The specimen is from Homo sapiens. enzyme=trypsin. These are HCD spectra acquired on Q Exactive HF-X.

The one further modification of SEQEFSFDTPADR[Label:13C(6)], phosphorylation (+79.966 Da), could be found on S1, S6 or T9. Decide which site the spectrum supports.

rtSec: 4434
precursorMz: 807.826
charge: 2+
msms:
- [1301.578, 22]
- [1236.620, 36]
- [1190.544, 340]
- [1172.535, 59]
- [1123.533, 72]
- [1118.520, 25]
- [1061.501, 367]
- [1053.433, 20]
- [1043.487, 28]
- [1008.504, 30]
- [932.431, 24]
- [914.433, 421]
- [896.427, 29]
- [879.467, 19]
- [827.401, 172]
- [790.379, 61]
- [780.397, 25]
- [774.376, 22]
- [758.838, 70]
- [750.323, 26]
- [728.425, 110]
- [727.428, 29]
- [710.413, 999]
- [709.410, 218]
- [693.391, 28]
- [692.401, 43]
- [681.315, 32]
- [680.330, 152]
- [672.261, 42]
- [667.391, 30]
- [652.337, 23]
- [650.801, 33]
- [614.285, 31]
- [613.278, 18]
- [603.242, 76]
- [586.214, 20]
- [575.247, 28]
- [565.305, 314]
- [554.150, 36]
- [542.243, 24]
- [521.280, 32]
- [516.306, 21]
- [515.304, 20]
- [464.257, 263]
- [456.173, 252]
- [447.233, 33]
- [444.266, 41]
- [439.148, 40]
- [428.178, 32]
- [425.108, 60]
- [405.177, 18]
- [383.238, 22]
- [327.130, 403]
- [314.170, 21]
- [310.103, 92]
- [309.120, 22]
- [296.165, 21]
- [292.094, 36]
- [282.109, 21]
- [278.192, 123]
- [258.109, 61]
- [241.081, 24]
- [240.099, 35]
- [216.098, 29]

Looking at y8+ at 914.433, y9+ at 1061.501 and y10+ at 1190.544, the match is with S1, not with S6. Looking at y8+ at 914.433, y9+ at 1061.501 and y10+ at 1190.544, the match is with S1, not with T9. Answer: S1 (S[Phospho]EQEFSFDTPADR[Label:13C(6)]).

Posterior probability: 99%
Fragment annotation: y2+ 296.17, y4+ 464.26, y5+ 565.31, y6+ 680.33, y7+ 827.40, y8+ 914.43, y9+ 1061.50, y10+ 1190.54, b3+ 425.11, b4+ 554.15, y4-NH3+ 447.23, y8-H2O+ 896.43, y9-H2O+ 1043.49, y10-H2O+ 1172.54, y11-NH3+ 1301.58, y11-H2O++ 650.80, b3-H3PO4+ 327.13, b4-H3PO4+ 456.17, b5-H3PO4+ 603.24, parent-H3PO4++ 758.84, internal EQ-H2O 240.10, internal EQ 258.11, internal QEF 405.18